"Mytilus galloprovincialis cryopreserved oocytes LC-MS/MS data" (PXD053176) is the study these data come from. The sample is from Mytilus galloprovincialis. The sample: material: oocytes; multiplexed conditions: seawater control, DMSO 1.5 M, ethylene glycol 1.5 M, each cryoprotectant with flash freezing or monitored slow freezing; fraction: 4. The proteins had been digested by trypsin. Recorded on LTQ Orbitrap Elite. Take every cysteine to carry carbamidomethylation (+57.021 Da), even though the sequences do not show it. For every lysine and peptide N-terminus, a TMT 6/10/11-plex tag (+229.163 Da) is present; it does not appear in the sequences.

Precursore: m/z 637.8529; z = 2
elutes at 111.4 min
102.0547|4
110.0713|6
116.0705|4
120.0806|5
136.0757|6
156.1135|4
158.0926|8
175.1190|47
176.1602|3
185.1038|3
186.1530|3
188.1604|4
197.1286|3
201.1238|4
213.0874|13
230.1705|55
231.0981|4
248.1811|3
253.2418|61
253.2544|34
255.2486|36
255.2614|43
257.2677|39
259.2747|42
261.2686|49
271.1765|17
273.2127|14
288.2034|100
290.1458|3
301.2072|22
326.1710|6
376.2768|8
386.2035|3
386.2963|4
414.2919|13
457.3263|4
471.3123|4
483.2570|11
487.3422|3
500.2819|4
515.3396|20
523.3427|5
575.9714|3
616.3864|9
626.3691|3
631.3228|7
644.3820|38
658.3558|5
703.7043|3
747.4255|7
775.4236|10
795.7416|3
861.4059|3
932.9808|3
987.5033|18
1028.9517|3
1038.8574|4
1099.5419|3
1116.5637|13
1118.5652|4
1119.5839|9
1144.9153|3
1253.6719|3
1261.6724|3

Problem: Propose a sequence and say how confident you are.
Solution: ALTEMPDIR (0.99)

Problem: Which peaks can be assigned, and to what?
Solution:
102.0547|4 [Imm-E]
110.0713|6 [unknown]
116.0705|4 [unknown]
120.0806|5 [unknown]
136.0757|6 [unknown]
156.1135|4 [unknown]
158.0926|8 [y1-NH3+]
175.1190|47 [y1+]
176.1602|3 [unknown]
185.1038|3 [unknown]
186.1530|3 [unknown]
188.1604|4 [unknown]
197.1286|3 [unknown]
201.1238|4 [unknown]
213.0874|13 [unknown]
230.1705|55 [cleaved tag]
231.0981|4 [unknown]
248.1811|3 [unknown]
253.2418|61 [unknown]
253.2544|34 [unknown]
255.2486|36 [unknown]
255.2614|43 [unknown]
257.2677|39 [unknown]
259.2747|42 [unknown]
261.2686|49 [unknown]
271.1765|17 [y2-NH3+]
273.2127|14 [a1+]
288.2034|100 [y2+]
290.1458|3 [unknown]
301.2072|22 [b1+]
326.1710|6 [int. PDI]
376.2768|8 [unknown]
386.2035|3 [y3-NH3+]
386.2963|4 [a2+]
414.2919|13 [b2+]
457.3263|4 [unknown]
471.3123|4 [unknown]
483.2570|11 [y4-NH3+]
487.3422|3 [a3+]
500.2819|4 [y4+]
515.3396|20 [b3+]
523.3427|5 [unknown]
575.9714|3 [unknown]
616.3864|9 [a4+]
626.3691|3 [b4-H2O+]
631.3228|7 [y5+]
644.3820|38 [b4+]
658.3558|5 [unknown]
703.7043|3 [unknown]
747.4255|7 [a5+]
775.4236|10 [b5+]
795.7416|3 [unknown]
861.4059|3 [y7+]
932.9808|3 [unknown]
987.5033|18 [b7+]
1028.9517|3 [unknown]
1038.8574|4 [unknown]
1099.5419|3 [unknown]
1116.5637|13 [unknown]
1118.5652|4 [unknown]
1119.5839|9 [unknown]
1144.9153|3 [unknown]
1253.6719|3 [unknown]
1261.6724|3 [unknown]